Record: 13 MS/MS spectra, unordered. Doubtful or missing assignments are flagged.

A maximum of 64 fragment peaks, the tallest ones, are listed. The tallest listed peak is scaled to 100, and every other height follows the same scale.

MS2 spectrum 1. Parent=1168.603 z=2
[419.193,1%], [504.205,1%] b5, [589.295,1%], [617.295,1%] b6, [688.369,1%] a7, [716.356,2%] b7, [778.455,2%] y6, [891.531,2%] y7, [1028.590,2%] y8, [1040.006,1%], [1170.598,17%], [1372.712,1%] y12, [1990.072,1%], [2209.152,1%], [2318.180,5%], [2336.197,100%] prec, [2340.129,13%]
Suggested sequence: ESMVGLVTFDSAAHIQNYLIK, fairly confident
Modified residues: none | Share of listed intensity explained: 73% | Cleavages seen: 7 of 20 | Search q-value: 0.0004

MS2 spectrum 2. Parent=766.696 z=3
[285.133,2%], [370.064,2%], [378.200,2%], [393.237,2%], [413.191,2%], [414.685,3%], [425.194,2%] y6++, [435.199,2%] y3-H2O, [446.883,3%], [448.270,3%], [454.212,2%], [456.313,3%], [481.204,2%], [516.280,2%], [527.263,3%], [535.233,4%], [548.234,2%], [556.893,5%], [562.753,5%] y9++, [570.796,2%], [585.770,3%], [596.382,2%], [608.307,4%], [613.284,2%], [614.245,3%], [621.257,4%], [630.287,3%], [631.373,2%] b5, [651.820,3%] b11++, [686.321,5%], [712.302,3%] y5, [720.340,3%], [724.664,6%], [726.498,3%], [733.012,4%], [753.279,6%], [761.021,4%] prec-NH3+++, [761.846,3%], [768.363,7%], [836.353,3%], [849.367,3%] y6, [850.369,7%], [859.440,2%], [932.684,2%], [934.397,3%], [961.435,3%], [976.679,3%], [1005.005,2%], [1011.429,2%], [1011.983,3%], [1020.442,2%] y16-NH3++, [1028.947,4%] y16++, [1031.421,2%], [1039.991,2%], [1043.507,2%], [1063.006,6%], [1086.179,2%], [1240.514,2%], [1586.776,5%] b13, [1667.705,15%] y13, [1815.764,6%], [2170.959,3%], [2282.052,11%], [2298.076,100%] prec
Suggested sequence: KIELFHYQDGAFHMQYDR, fairly confident
Modified residues: none | Share of listed intensity explained: 47% | Cleavages seen: 6 of 17 | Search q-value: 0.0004 | From protein: Protein disulfide-isomerase A5 (Pdia5, Q921X9)

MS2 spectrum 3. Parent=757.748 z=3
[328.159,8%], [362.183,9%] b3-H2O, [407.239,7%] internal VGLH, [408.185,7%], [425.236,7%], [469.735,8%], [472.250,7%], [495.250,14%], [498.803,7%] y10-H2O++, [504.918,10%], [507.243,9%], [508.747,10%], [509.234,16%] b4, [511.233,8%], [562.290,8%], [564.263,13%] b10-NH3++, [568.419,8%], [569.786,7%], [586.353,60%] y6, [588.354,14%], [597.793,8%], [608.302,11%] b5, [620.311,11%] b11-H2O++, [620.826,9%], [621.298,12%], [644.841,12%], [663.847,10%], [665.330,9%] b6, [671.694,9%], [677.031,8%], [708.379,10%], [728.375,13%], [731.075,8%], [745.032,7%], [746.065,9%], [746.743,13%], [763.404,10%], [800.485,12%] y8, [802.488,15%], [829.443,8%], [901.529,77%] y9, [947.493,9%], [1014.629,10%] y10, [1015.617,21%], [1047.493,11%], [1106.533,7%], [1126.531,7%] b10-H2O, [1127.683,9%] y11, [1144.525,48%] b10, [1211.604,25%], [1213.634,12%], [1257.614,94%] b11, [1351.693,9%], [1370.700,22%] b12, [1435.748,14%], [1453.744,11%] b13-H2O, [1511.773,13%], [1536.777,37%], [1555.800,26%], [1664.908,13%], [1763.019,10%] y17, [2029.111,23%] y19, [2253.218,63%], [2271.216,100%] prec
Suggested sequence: ELHEVGLHDNLLTTIPASIAK, fairly confident
Modified residues: none | Share of listed intensity explained: 51% | Cleavages seen: 9 of 20 | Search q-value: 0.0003 | From protein: Leucine-rich repeat-containing protein 18 (Lrrc18, Q9CQ07)

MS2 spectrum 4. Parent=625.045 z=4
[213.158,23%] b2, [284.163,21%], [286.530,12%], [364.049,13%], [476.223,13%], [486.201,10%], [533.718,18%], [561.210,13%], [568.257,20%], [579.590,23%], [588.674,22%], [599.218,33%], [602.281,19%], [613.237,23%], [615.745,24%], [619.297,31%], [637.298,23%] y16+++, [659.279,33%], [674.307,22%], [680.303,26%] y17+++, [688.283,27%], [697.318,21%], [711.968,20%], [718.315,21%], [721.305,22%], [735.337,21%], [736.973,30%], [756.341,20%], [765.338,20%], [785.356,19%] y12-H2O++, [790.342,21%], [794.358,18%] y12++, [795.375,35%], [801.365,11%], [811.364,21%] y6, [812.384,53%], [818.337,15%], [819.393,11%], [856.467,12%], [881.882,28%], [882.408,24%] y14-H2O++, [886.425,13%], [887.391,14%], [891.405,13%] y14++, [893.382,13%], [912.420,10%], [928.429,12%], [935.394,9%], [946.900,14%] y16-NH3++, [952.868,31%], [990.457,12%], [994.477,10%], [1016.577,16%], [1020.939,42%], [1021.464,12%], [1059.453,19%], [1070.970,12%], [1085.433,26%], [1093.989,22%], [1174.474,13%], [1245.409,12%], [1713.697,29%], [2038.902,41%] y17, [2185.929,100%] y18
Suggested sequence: VLVM(ox)EGAGHPC(cam)YLDKPDEWHK, fairly confident
Modified residues: oxidation on M4 and carbamidomethylation on C11 | Share of listed intensity explained: 23% | Cleavages seen: 7 of 20 | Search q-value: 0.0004 | From protein: Putative protein-lysine deacylase ABHD14B (Abhd14b, Q8VCR7)

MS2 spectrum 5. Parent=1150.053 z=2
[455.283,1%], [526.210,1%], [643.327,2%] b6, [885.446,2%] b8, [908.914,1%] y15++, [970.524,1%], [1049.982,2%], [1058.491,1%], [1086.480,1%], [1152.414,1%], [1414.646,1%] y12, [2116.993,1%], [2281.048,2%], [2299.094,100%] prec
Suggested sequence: LAQGIC(cam)LELSEASSC(cam)EEFKK, tentative

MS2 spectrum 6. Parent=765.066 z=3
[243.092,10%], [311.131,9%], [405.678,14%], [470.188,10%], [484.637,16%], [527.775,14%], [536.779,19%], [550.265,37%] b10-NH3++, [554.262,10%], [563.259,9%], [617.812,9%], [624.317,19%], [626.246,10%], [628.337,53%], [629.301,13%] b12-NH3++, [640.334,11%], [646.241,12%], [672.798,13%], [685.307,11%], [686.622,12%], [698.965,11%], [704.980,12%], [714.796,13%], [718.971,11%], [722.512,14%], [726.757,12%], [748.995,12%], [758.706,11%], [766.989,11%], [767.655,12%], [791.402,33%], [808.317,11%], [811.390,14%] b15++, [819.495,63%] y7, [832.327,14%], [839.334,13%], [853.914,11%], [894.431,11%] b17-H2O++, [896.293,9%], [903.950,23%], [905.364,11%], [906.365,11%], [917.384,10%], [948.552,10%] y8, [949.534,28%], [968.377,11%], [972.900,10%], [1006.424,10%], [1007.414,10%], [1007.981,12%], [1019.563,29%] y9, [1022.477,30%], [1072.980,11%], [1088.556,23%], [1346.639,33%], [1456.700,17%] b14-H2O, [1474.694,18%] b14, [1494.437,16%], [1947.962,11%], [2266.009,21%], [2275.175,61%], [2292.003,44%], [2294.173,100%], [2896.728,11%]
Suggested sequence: EKDTDKQGTISAAEFLALVEK, tentative

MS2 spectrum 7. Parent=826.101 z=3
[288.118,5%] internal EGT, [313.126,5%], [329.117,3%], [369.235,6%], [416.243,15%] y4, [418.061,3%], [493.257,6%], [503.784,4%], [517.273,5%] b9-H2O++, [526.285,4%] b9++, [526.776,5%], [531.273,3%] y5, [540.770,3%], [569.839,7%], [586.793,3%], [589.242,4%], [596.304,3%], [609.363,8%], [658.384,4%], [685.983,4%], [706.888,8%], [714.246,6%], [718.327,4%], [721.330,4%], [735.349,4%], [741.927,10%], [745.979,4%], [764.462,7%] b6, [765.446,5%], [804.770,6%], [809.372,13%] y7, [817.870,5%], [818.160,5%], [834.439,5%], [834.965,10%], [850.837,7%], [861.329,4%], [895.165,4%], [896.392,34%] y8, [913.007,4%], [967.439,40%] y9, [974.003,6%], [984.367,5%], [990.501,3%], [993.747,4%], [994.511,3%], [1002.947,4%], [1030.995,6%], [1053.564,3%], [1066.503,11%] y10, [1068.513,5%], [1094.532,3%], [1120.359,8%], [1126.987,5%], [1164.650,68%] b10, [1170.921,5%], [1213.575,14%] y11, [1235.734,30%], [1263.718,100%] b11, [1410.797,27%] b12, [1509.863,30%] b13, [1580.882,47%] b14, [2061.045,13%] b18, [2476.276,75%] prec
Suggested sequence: FIRPLHEGTLVFVASYDDPATK, fairly confident
Modified residues: none | Share of listed intensity explained: 67% | Cleavages seen: 10 of 21 | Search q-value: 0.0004 | From protein: Protein FAM3A (Fam3a, Q9D8T0)

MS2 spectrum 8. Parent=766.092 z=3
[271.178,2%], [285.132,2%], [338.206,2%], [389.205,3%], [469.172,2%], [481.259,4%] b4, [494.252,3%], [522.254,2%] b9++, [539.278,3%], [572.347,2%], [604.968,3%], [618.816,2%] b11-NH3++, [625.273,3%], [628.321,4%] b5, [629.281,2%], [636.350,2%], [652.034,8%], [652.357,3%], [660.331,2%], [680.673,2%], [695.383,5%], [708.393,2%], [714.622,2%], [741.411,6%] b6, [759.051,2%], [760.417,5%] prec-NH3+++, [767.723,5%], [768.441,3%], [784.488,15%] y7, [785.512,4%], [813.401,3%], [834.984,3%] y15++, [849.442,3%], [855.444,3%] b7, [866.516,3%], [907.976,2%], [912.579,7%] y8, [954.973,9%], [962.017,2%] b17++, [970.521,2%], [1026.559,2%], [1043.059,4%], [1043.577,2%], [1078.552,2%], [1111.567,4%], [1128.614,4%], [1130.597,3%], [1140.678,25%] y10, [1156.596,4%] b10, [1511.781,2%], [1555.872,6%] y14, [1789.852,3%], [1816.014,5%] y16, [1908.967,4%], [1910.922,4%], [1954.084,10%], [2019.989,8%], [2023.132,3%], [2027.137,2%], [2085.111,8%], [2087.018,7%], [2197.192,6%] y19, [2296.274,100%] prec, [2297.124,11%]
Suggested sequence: VLMHFLNMGLPMKPSILVQK, confident
Modified residues: none | Share of listed intensity explained: 53% | Cleavages seen: 10 of 19 | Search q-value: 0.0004

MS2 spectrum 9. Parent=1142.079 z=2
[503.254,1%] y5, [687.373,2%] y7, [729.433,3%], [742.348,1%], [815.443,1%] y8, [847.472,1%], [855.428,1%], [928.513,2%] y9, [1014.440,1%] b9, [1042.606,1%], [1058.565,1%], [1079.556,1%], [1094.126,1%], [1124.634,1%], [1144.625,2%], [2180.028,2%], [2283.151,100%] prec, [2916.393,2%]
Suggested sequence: FPEDGPELEEVLIQLAAADAR, fairly confident
Modified residues: none | Share of listed intensity explained: 86% | Cleavages seen: 5 of 20 | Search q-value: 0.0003 | From protein: Dipeptidyl peptidase 3 (Dpp3, Q99KK7)

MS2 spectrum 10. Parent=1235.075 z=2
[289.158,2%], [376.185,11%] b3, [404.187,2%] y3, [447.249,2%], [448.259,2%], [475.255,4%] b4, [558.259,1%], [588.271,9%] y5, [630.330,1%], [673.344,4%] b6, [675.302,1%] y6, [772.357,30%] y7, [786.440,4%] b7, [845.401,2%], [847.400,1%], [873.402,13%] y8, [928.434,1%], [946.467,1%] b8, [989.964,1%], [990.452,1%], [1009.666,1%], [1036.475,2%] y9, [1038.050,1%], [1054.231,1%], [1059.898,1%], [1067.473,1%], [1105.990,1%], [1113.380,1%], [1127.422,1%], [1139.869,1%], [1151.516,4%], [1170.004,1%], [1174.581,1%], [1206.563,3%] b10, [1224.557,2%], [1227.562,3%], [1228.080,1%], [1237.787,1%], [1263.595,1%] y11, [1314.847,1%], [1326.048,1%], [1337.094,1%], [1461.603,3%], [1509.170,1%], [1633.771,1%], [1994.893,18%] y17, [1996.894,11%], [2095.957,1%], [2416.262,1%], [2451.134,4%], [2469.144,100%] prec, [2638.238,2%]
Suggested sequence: FIDVPTLC(cam)EMLNYTPSPSNDR, confident
Modified residues: carbamidomethylation on C8 | Share of listed intensity explained: 75% | Cleavages seen: 12 of 20 | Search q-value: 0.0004 | From protein: Mannose-6-phosphate isomerase (Mpi, Q921Z9)

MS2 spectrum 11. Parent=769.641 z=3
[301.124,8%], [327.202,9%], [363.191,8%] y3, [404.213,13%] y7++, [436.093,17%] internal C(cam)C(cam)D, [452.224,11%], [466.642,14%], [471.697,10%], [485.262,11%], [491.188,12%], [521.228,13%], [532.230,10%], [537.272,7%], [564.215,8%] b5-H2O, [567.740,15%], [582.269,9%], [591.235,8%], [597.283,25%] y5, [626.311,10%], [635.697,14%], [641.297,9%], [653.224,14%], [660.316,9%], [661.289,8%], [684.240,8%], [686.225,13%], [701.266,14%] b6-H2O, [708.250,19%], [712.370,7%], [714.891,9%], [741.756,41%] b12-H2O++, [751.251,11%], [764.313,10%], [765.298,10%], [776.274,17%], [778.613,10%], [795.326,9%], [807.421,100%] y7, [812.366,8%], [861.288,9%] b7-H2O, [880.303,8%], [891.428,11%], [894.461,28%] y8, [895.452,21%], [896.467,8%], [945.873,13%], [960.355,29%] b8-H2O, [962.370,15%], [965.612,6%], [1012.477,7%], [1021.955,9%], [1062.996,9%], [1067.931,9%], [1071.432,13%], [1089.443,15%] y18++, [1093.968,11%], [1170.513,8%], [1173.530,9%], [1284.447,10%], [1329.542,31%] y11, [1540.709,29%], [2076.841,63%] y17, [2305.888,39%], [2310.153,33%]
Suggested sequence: ETGMYHC(cam)VC(cam)C(cam)DSPLFSSEK, fairly confident
Modified residues: carbamidomethylation on C7, carbamidomethylation on C9 and carbamidomethylation on C10 | Share of listed intensity explained: 40% | Cleavages seen: 7 of 18 | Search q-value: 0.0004 | From protein: Methionine-R-sulfoxide reductase B2, mitochondrial (Msrb2, Q78J03)

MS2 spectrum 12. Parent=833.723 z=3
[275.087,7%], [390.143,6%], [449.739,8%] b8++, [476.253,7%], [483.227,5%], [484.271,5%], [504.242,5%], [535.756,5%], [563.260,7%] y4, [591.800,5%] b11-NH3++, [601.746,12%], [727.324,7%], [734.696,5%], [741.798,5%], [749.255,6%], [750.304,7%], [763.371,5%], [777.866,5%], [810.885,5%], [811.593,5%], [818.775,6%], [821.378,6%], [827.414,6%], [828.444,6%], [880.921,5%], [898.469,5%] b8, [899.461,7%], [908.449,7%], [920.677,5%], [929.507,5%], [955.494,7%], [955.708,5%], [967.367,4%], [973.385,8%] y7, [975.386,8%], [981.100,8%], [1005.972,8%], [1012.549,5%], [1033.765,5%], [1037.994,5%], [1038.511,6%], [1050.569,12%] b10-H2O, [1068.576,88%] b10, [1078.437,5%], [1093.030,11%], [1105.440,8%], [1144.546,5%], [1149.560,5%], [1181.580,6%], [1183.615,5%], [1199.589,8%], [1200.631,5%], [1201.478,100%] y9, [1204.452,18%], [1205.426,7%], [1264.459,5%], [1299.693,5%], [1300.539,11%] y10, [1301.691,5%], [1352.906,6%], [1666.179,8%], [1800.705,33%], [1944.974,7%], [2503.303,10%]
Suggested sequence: EEIKPVMALGMVPMC(cam)SYQMER, fairly confident
Modified residues: carbamidomethylation on C15 | Share of listed intensity explained: 39% | Cleavages seen: 6 of 20 | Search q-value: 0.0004 | From protein: Carnitine O-palmitoyltransferase 1, muscle isoform (Cpt1b, Q924X2)

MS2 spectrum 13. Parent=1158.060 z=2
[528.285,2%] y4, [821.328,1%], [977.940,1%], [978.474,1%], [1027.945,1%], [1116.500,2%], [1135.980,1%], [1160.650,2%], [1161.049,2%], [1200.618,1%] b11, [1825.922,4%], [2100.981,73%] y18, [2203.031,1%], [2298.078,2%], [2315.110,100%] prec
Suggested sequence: ITPPVTC(cam)GNFIGPC(cam)C(cam)LPHFK, tentative

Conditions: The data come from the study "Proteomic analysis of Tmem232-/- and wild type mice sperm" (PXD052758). Material from Mus musculus was analysed. Proteolysis: trypsin. Run on timsTOF Pro. Peaks come from MaxQuant's processed lists, in which most multiply charged fragments are given as 1+.